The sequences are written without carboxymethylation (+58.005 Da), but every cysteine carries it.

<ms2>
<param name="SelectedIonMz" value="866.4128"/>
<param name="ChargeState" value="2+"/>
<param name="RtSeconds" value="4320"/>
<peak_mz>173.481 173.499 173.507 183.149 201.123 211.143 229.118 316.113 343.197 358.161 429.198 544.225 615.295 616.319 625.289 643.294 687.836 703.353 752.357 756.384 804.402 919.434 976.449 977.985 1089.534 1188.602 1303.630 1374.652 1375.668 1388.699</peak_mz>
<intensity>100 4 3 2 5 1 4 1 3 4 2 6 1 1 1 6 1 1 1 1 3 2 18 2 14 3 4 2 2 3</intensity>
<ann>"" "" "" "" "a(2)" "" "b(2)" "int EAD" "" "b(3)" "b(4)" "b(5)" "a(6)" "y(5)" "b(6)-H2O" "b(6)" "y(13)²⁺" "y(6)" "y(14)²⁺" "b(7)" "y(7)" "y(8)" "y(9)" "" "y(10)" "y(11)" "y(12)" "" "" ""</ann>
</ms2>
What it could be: {"DLEADVIGDTSGHFQK": "very high"}
Modifications: none
Theoretical neutral mass: 1730.8111 Da
Precursor mass error: -0.1 ppm
Intensity explained: 39%
Cleavages seen: 10 of 15
Measured neutral mass: 1730.811 Da
Order not shown by the fragments: D1-L2, G12-K16

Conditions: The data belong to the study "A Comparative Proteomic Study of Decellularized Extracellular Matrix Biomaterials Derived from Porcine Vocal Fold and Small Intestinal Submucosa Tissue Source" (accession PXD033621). Sample from Sus scrofa. Sample details: material: vocal fold; treatment: native (not decellularized). Protein cleavage by trypsin. Which instrument? Orbitrap Fusion.